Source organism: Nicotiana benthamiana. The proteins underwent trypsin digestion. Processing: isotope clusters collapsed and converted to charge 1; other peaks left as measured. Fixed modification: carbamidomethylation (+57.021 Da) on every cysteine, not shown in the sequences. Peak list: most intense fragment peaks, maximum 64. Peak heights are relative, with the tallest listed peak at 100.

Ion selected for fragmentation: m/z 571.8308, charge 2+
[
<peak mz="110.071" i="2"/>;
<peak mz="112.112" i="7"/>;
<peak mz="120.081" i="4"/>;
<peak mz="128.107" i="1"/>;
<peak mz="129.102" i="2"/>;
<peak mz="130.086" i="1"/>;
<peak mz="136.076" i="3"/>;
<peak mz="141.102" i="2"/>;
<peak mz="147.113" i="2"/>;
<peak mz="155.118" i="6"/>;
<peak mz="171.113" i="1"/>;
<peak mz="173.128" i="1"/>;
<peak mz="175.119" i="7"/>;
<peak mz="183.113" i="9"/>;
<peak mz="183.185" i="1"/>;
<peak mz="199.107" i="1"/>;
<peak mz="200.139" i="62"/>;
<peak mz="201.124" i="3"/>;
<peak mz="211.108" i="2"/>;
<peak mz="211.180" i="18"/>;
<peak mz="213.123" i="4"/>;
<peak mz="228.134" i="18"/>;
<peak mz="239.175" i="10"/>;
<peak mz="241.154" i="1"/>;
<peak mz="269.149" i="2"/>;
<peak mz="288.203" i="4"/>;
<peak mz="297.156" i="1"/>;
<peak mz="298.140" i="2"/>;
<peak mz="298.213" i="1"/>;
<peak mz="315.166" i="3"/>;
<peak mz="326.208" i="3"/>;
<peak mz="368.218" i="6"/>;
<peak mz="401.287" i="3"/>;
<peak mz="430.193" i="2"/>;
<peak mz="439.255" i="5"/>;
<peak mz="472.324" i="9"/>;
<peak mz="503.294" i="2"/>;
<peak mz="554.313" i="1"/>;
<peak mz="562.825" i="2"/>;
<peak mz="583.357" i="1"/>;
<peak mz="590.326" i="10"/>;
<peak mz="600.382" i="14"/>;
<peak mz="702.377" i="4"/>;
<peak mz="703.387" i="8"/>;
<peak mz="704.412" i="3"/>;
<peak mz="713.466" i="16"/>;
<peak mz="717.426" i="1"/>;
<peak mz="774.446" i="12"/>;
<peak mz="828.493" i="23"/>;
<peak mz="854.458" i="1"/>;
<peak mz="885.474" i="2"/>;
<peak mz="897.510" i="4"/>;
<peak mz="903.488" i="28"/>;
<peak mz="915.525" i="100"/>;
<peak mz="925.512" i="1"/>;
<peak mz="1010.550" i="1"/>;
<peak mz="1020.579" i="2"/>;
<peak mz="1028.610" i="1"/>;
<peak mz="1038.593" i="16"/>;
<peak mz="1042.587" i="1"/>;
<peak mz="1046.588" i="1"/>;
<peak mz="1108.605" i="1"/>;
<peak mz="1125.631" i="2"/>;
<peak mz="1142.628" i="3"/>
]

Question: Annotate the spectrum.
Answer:
mz,ion
175.119,y_1
288.203,y_2
401.287,y_3
472.324,y_4
600.382,y_5
713.466,y_6
828.493,y_7
915.525,y_8
1028.610,y_9
228.134,b_2
315.166,b_3
430.193,b_4
583.357,y_5-NH3
897.510,y_8-H2O
211.108,b_2-NH3
297.156,b_3-H2O
298.140,b_3-NH3
200.139,a_2
562.825,parent-H2O^2+
173.128,internal-LS-CO
183.113,internal-LS-H2O
201.124,internal-LS
298.213,internal-ALL

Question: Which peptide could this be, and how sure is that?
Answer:
* NLSDLQALLR (high)